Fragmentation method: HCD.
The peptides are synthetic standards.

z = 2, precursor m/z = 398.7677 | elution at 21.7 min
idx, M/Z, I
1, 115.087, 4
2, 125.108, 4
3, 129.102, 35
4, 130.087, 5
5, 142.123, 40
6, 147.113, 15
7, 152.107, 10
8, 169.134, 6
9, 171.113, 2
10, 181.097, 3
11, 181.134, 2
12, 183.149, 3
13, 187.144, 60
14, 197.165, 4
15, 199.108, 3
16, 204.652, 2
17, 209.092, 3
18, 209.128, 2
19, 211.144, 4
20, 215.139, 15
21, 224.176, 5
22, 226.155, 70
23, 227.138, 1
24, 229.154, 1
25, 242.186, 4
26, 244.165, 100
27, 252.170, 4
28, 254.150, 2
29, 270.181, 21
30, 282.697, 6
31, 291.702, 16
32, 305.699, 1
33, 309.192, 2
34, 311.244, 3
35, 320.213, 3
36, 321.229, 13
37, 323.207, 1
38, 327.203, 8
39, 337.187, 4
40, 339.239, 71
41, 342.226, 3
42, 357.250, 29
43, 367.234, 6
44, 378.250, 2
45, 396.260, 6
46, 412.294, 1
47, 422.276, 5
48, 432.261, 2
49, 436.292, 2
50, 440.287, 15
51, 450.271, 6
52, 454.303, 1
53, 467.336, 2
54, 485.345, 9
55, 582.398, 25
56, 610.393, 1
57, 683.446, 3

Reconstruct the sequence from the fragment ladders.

In neutral form, the 2+ precursor at m/z 398.7677 has a mass of 795.521 Da.

Starting from water plus a proton (19.018), the y series reads from the C-terminus:
y1 147.113: +128.095 = K
y2 244.165: +97.052 = P
y3 357.250: +113.085 = L/I
y4 485.345: +128.095 = K
y5 582.398: +97.053 = P
y6 683.446: +101.048 = T
Final y -> MH+: 113.08 = L/I

Start at 1.007 (a proton) and follow the b series from the N-terminus:
b2 215.139: +214.132 = a gap, perhaps L/I + T
b4 440.287: +225.148 = a gap, perhaps K + P
The whole peptide (MH+ - H2O) lies 338.23 above the last b ion, matching unidentified residues

Assigned peptide ITPKLPK, theoretical mass 795.522 Da. Note that the steps do not separate L from I.

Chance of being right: 99%
Peaks accounted for: 129.102 y1-H2O | 130.087 y1-NH3 | 147.113 y1 | 171.113 int TP-CO | 181.097 int TP-H2O | 183.149 int LP-CO | 187.144 a2 | 199.108 int TP | 211.144 int LP | 215.139 b2 | 226.155 y2-H2O | 227.138 y2-NH3 | 242.186 int KL | 244.165 y2 | 291.702 y5++ | 309.192 int TPK-H2O | 327.203 int TPK | 339.239 y3-H2O | 342.226 y6++ | 357.250 y3 | 412.294 a4 | 422.276 b4-H2O | 436.292 int PKLP | 440.287 b4 | 467.336 y4-H2O | 485.345 y4 | 582.398 y5 | 683.446 y6